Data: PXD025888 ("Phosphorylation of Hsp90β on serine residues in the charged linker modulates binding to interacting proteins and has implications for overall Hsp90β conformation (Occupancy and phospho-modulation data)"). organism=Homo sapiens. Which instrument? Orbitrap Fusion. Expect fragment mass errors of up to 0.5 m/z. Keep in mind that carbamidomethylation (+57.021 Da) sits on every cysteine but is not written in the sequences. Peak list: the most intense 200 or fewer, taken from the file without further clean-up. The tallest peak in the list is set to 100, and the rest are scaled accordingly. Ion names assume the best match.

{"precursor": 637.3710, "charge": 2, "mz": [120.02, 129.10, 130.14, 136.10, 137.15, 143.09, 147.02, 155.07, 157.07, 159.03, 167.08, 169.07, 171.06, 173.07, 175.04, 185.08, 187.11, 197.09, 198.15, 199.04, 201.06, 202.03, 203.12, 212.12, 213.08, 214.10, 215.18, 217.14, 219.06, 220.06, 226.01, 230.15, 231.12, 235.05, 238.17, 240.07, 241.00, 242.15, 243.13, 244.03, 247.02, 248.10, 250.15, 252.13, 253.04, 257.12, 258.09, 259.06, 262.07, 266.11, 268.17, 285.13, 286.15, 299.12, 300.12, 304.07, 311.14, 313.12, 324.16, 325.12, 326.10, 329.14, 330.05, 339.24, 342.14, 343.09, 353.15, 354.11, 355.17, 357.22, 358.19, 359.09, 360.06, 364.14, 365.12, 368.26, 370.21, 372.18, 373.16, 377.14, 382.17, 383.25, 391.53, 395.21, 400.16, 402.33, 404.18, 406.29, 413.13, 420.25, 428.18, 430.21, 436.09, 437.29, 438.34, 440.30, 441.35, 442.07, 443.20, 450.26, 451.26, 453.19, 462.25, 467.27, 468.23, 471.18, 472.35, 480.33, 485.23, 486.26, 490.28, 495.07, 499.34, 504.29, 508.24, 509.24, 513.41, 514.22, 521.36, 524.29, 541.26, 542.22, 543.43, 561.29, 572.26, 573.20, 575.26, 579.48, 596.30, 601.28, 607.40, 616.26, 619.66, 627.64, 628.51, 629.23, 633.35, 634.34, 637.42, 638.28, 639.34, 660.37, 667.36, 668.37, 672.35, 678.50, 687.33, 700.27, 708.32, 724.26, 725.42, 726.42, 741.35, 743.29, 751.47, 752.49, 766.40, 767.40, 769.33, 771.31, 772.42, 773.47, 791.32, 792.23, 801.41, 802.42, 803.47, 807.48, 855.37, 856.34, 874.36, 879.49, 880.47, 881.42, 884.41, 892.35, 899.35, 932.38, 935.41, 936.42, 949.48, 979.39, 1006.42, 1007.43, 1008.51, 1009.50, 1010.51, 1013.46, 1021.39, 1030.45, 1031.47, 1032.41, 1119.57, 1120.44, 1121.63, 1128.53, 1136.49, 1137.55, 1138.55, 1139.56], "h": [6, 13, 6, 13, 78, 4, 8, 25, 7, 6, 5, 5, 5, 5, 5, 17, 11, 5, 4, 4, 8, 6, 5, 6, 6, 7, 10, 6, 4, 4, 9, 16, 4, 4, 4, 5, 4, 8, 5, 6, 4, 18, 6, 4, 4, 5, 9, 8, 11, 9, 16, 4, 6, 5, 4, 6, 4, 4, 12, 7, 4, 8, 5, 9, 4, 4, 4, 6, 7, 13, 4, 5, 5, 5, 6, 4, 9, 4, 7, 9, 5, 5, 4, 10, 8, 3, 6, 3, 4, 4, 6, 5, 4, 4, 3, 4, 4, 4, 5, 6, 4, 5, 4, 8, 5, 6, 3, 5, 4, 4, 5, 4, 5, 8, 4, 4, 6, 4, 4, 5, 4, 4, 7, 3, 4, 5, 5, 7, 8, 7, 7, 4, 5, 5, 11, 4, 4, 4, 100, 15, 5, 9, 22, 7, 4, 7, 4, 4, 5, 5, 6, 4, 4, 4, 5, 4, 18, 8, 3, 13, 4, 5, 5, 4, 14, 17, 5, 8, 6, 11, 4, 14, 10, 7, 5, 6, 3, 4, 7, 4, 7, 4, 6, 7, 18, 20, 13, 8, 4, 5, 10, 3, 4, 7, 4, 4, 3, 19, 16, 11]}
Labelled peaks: {"155.07": "y1 +K[Label:13C(6)15N(2)]", "268.17": "y2 +I", "339.24": "y3 +A", "467.27": "y4 +Q", "596.30": "y5 +E", "667.36": "y6 +A", "766.40": "y7 +V", "879.49": "y8 +L", "1008.51": "y9 +E", "1137.55": "y10 +E", "266.11": "b2 +K[Label:13C(6)15N(2)]E", "395.21": "b3 +E", "508.24": "b4 +L", "607.40": "b5 +V", "807.48": "b7 +AE", "935.41": "b8 +Q", "1006.42": "b9 +A", "137.15": "y1-H2O", "450.26": "y4-NH3", "248.10": "b2-H2O", "377.14": "b3-H2O", "490.28": "b4-H2O", "660.37": "b6-H2O", "628.51": "parent-H2O^2", "668.37": "y6+i", "767.40": "y7+i", "880.47": "y8+i", "936.42": "b8+i", "1138.55": "y10+i"}
Match: K[Label:13C(6)15N(2)]EELVAEQAIK[Label:13C(6)15N(2)] 50%; alternatively K[Label:13C(6)15N(2)]EELVAEQALK[Label:13C(6)15N(2)] 50%
Leucine and isoleucine cannot be told apart here.
Precursor neutral mass: 1272.727 Da